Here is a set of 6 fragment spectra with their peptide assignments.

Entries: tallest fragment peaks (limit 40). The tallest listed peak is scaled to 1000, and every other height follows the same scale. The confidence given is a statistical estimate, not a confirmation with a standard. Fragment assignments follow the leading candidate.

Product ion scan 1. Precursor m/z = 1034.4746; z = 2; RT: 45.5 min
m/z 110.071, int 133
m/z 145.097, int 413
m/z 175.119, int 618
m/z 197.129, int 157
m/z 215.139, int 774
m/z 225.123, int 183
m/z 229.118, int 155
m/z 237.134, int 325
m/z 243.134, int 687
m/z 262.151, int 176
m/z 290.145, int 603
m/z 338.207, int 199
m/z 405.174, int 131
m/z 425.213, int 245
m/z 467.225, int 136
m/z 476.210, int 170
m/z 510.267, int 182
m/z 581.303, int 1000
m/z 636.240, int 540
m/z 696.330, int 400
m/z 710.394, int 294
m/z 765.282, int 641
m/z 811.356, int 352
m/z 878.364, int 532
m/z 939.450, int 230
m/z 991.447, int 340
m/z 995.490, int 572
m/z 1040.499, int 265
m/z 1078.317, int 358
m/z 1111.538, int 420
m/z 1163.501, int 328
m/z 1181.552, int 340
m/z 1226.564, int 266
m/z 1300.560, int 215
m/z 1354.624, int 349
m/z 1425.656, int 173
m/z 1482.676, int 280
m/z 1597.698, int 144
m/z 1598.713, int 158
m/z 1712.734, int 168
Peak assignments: 175.119: y1 | 262.151: y2 | 425.213: y3 | 581.303: y5 | 696.330: y6 | 811.356: y7 | 939.450: y8 | 1040.499: y9 | 1111.538: y10 | 1226.564: y11 | 1354.624: y13 | 1425.656: y14 | 1482.676: y15 | 1597.698: y16 | 1712.734: y17 | 243.134: b2 | 225.123: b2-H2O | 338.207: b3-H2O | 215.139: a2 | 229.118: int LD | 1598.713: y16 isotope
Proposed peptides:
1. ELLDN[+0.9840]GAGADATKDDGVYSR, 99%
Monoisotopic mass: 2066.9393 Da; Taxon: Homo sapiens; Measured neutral mass: 2066.935 Da; Residues whose order the peaks leave open: E1-L2, G8-A9, G16-V17

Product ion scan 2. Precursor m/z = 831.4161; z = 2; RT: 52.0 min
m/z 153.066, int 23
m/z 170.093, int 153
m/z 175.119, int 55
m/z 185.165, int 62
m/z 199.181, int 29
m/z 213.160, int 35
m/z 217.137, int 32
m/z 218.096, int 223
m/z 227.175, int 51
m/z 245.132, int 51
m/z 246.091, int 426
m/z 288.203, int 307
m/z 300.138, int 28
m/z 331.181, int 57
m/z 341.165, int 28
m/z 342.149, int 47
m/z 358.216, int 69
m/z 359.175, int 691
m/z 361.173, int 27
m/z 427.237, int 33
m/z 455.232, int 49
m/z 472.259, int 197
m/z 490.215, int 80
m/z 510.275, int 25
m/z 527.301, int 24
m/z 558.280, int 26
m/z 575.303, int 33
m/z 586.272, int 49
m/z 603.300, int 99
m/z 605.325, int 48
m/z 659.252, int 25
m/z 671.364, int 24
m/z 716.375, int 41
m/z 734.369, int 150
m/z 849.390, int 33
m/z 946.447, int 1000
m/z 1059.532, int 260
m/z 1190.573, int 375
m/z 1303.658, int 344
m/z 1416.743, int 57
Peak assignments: 175.119: y1 | 288.203: y2 | 605.325: y5 | 734.369: y6 | 849.390: y7 | 946.447: y8 | 1059.532: y9 | 1190.573: y10 | 1303.658: y11 | 1416.743: y12 | 246.091: b2 | 359.175: b3 | 472.259: b4 | 603.300: b5 | 341.165: b3-H2O | 342.149: b3-NH3 | 455.232: b4-NH3 | 586.272: b5-NH3 | 218.096: a2 | 331.181: a3 | 575.303: a5 | 199.181: int II-CO | 217.137: int MI-CO | 227.175: int II | 245.132: int MI | 358.216: int MII | 659.252: int PDETTD
Proposed peptides:
1. NMIIMLPDETTDLR, 99%
Monoisotopic mass: 1660.8164 Da; Taxon: Homo sapiens; Measured neutral mass: 1660.818 Da; Residues whose order the peaks leave open: N1-M2, T10-D12

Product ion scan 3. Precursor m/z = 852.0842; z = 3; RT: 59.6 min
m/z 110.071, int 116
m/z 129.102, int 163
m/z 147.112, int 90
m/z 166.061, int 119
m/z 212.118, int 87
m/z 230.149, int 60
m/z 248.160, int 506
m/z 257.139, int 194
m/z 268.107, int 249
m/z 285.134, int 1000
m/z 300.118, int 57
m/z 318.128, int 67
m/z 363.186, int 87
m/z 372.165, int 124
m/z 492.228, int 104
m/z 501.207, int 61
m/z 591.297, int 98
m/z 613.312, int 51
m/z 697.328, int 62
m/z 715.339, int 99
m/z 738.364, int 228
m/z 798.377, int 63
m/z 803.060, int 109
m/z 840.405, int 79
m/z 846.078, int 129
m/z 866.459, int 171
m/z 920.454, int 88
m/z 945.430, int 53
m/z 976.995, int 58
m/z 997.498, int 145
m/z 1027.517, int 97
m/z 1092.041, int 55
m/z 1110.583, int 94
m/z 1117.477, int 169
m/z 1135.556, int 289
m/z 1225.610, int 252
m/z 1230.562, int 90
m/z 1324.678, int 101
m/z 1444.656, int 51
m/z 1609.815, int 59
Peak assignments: 738.364: y6 | 866.459: y7 | 997.498: y8 | 1110.583: y9 | 1225.610: y10 | 613.312: y10²⁺ | 1324.678: y11 | 1609.815: y14 | 920.454: y16²⁺ | 976.995: y17²⁺ | 1027.517: y18²⁺ | 1092.041: y19²⁺ | 1135.556: y20²⁺ | 803.060: y21³⁺ | 285.134: b2 | 372.165: b3 | 501.207: b4 | 715.339: b6 | 945.430: b8 | 1117.477: b10 | 1230.562: b11 | 1444.656: b13 | 697.328: b6-H2O | 798.377: b7-H2O | 257.139: a2 | 846.078: precursor-H2O³⁺ | 300.118: int SET-H2O | 318.128: int SET | 110.071: imm. H
Proposed peptides:
1. FHSETLTEGDLVDLMKKFVEDT, 99%
Monoisotopic mass: 2553.2309 Da; Taxon: Homo sapiens; Measured neutral mass: 2553.231 Da; Residues whose order the peaks leave open: T7-E8, G9-D10, K17-T22

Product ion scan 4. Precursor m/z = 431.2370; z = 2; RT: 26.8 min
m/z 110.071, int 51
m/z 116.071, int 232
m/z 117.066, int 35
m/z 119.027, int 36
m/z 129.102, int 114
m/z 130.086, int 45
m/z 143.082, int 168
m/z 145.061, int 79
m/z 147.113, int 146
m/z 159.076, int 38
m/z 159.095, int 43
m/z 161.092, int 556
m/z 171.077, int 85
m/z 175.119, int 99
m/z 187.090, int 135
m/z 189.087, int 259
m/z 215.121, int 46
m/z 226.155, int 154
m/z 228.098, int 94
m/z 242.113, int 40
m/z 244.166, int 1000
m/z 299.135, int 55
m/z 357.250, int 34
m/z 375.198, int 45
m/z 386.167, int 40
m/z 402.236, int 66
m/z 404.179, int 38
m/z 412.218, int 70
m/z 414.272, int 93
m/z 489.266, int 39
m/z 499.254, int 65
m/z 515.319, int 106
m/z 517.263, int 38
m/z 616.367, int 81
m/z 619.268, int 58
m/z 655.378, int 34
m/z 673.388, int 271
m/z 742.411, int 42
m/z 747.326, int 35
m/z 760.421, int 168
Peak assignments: 147.113: y1 | 244.166: y2 | 357.250: y3 | 414.272: y4 | 515.319: y5 | 616.367: y6 | 673.388: y7 | 760.421: y8 | 189.087: b2 | 129.102: y1-H2O | 130.086: y1-NH3 | 226.155: y2-H2O | 655.378: y7-H2O | 742.411: y8-H2O | 171.077: b2-H2O | 228.098: b3-H2O | 161.092: a2 | 117.066: int SG-CO | 145.061: int SG | 159.076: int GT
Proposed peptides:
1. TSGTTGLPK, 98%
Monoisotopic mass: 860.4603 Da; Measured neutral mass: 860.459 Da; Residues whose order the peaks leave open: none

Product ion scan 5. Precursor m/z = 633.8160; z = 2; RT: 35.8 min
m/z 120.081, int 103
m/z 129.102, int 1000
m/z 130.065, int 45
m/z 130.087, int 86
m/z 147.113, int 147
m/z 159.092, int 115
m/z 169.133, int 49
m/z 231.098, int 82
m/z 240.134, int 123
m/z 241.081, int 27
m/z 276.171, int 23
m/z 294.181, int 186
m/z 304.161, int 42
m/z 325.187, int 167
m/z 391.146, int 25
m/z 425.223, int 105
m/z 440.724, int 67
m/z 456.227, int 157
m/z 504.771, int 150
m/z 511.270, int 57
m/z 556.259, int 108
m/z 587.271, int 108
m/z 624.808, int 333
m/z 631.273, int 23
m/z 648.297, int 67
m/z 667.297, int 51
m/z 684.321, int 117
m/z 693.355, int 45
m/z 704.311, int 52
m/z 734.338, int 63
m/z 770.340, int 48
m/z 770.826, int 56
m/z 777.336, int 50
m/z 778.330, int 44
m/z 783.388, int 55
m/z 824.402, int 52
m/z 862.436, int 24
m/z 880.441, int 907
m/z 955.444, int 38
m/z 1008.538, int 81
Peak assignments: 147.113: y1 | 294.181: y2 | 425.223: y3 | 556.259: y4 | 684.321: y5 | 783.388: y6 | 880.441: y7 | 440.724: y7²⁺ | 1008.538: y8 | 504.771: y8²⁺ | 129.102: y1-H2O | 130.087: y1-NH3 | 276.171: y2-H2O | 667.297: y5-NH3 | 241.081: b2-H2O | 693.355: b6-H2O | 824.402: b7-H2O | 955.444: b8-H2O | 231.098: a2 | 624.808: precursor-H2O²⁺ | 325.187: int PVQ | 391.146: int QMM | 456.227: int PVQM | 587.271: int PVQMM | 734.338: int PVQMMF | 120.081: imm. F
Proposed peptides:
1. EEKPVQMMFK, 99%
Monoisotopic mass: 1265.6148 Da; Taxon: Homo sapiens; Measured neutral mass: 1265.617 Da; Residues whose order the peaks leave open: none

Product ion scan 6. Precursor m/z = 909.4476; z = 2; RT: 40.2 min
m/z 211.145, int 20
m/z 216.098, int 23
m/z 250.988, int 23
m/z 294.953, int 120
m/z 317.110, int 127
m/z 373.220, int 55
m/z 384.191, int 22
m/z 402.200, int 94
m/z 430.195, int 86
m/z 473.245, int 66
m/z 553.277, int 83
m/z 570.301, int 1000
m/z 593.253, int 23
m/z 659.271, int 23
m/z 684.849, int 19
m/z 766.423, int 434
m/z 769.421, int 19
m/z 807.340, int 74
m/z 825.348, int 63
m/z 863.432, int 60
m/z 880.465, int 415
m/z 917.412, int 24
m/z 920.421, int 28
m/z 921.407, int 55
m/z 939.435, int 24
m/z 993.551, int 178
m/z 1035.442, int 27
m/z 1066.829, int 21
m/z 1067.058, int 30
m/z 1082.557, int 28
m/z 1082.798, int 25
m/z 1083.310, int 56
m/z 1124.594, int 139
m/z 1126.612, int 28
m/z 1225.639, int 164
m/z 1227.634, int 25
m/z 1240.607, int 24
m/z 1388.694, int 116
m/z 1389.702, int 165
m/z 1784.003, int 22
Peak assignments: 473.245: y5 | 570.301: y6 | 766.423: y8 | 880.465: y9 | 993.551: y10 | 1124.594: y11 | 1225.639: y12 | 1388.694: y13 | 317.110: b3 | 430.195: b4 | 593.253: b5 | 825.348: b7 | 553.277: y6-NH3 | 863.432: y9-NH3 | 807.340: b7-H2O | 920.421: b8-H2O | 921.407: b8-NH3 | 1035.442: b9-NH3 | 402.200: a4 | 1389.702: y13 isotope
Proposed peptides:
1. SDNIYTMINPVPPGGSR, 99%
Monoisotopic mass: 1816.8778 Da; Taxon: Homo sapiens; Measured neutral mass: 1816.881 Da; Residues whose order the peaks leave open: S1-N3, P10-V11, P13-R17

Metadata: The sample was taken from Homo sapiens. Ion dissociation was performed by HCD.